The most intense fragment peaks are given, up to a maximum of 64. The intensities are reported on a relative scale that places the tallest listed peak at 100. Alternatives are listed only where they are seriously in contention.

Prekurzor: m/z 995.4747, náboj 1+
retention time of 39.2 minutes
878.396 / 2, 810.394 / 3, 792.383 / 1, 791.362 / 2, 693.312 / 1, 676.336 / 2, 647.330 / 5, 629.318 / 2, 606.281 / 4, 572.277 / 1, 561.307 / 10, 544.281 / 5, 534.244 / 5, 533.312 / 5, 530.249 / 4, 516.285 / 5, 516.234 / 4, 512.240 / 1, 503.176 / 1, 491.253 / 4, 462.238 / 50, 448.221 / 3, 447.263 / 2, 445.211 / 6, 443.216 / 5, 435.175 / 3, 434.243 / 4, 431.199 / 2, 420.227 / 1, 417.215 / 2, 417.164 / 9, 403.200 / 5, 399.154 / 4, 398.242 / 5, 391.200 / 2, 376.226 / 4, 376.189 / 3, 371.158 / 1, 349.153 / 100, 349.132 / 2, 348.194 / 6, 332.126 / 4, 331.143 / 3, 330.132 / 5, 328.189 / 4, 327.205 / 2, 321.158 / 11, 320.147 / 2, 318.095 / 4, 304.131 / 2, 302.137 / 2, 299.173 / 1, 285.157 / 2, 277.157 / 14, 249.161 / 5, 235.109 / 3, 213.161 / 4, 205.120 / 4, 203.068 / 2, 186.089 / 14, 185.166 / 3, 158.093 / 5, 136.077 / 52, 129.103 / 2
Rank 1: NAYLVDDSV, 99%
Modified residues: none
Molecular formula: C43H66N10O17
Calculated mass: 994.4607 Da
Mass error: +6.7 ppm
Share of listed intensity explained: 85%
Backbone bonds with an ion: 7 of 8
Protein match: Mitochondrial carrier homolog 1 (MTCH1, Q9NZJ7)
Observed mass: 994.467 Da
Fragment assignments: {"y(2)": 205.120, "y(3)": 320.147, "y(4)": 435.175, "y(5)": 534.244, "y(6)": 647.330, "y(7)": 810.394, "b(2)": 186.089, "b(3)": 349.153, "b(4)": 462.238, "b(5)": 561.307, "b(6)": 676.336, "b(7)": 791.362, "b(8)": 878.396, "y(3)-H2O": 302.137, "y(4)-H2O": 417.164, "y(5)-H2O": 516.234, "y(6)-H2O": 629.318, "y(7)-H2O": 792.383, "b(4)-NH3": 445.211, "b(5)-NH3": 544.281, "a(2)": 158.093, "a(3)": 321.158, "a(4)": 434.243, "a(5)": 533.312, "int(LV-CO)": 185.166, "int(DS)": 203.068, "int(LV)": 213.161, "int(AY)": 235.109, "int(YL-CO)": 249.161, "int(YL)": 277.157, "int(DDS)": 318.095, "int(LVD)": 328.189, "int(VDD)": 330.132, "int(AYL)": 348.194, "int(YLV)": 376.226, "int(LVDD)": 443.216, "int(AYLV)": 447.263, "int(YLVD)": 491.253, "immonium Y": 136.077}

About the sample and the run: The material is from Homo sapiens. Recorded for this sample: strain: Karpas-1106P; material: cells (cell line); health: primary mediastinal large B-cell lymphoma; extract: HLA class-I bound peptides (W6/32 immunopurification). The peptides under study were measured in the absence of a protease digestion step. Setup: Q Exactive, HCD.